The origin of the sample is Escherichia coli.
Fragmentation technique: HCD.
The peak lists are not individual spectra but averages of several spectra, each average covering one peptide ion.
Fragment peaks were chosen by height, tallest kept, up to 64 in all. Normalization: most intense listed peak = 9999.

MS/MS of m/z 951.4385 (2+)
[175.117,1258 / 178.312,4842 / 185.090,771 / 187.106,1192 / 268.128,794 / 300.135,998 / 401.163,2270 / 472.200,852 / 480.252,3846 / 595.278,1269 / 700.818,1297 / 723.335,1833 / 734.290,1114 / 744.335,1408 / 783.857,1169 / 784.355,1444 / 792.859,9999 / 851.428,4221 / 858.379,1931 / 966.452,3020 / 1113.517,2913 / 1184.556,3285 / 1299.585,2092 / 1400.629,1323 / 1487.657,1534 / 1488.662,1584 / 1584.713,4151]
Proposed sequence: VSMPSTDAFDKQDAAYR
Reliability: 99%
PTMs: none
Calculated monoisotopic mass: 1900.8625 Da
Intensity explained: 89%
Bond coverage: 13 of 16
Protein match: Transketolase 1 (tktA, P27302)
Marked peaks: 175.117 [y1] | 185.090 [int PS] | 187.106 [b2] | 300.135 [b3-H2O] | 401.163 [int PSTD] | 472.200 [int PSTDA] | 480.252 [y4] | 595.278 [y5] | 700.818 [y12++] | 723.335 [y6] | 744.335 [y13++] | 783.857 [y14-H2O++] | 784.355 [y14-H2O++ isotope] | 792.859 [y14++] | 851.428 [y7] | 858.379 [y15++] | 966.452 [y8] | 1113.517 [y9] | 1184.556 [y10] | 1299.585 [y11] | 1400.629 [y12] | 1487.657 [y13] | 1488.662 [y13 isotope] | 1584.713 [y14]